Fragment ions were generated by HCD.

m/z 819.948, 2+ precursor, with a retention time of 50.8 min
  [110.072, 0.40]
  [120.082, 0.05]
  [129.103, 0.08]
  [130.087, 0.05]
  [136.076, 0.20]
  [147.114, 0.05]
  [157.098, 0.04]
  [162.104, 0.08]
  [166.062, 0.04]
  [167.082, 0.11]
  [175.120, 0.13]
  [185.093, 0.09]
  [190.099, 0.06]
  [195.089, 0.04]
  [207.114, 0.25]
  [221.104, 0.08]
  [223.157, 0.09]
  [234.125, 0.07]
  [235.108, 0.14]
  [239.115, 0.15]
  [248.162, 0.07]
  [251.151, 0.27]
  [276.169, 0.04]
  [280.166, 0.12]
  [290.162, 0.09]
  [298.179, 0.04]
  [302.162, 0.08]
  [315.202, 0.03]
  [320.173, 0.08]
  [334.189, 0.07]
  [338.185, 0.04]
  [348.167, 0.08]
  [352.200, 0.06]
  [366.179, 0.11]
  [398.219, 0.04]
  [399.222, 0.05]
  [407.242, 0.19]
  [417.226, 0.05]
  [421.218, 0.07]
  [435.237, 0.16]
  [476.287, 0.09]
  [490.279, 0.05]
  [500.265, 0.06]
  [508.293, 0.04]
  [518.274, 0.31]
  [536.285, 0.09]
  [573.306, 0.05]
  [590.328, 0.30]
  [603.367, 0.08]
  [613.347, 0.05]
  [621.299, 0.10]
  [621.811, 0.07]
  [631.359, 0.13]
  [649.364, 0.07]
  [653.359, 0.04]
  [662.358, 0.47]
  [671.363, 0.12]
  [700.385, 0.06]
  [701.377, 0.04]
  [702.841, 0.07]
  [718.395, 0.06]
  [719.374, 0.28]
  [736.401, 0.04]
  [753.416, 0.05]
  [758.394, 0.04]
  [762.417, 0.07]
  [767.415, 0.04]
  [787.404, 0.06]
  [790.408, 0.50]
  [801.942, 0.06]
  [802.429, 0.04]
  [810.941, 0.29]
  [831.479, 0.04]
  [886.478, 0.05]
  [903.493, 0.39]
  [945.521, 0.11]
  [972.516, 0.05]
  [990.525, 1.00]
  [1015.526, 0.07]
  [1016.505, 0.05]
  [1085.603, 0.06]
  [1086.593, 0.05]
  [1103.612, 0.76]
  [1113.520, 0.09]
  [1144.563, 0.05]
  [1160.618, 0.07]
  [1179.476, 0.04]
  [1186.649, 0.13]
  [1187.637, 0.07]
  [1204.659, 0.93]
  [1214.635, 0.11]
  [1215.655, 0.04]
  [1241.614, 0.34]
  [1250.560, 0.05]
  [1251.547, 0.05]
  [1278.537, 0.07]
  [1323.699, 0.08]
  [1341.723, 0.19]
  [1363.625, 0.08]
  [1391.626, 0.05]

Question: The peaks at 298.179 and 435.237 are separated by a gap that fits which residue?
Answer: Gap: 137.058 | Match: histidine (H) | Residue mass: 137.059

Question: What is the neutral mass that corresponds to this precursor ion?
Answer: Mass (neutral) 1637.881 Da, computed as (m/z − 1.00728) × 2.

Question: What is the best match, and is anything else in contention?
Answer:
  PSLHTLSLAENSLTR, 99%

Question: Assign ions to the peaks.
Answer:
ion	m/z
y1 +R	175.120
y2 +T	276.169
y4 +SL	476.287
y5 +N	590.328
y6 +E	719.374
y7 +A	790.408
y8 +L	903.493
y9 +S	990.525
y10 +L	1103.612
y11 +T	1204.659
y12 +H	1341.723
y12^2	671.363
b2 +PS	185.093
b3 +L	298.179
b4 +H	435.237
b5 +T	536.285
b6 +L	649.364
b7 +S	736.401
y5-NH3	573.306
y9-H2O	972.516
y10-H2O	1085.603
y10-NH3	1086.593
y11-H2O	1186.649
y11-NH3	1187.637
y12-H2O	1323.699
y12-H2O^2	662.358
y14-H2O^2	762.417
b2-H2O	167.082
b3-H2O	280.166
b4-H2O	417.226
b5-H2O	518.274
b6-H2O	631.359
b7-H2O	718.395
b8-H2O	831.479
a2	157.098
a4	407.242
a5	508.293
precursor-H2O^2	810.941
internal HT-H2O	221.104
internal LH-CO	223.157
internal HT	239.115
internal LH	251.151
internal SLH-H2O	320.173
internal LHT-H2O	334.189
internal SLH	338.185
internal LHT	352.200
imm H	110.072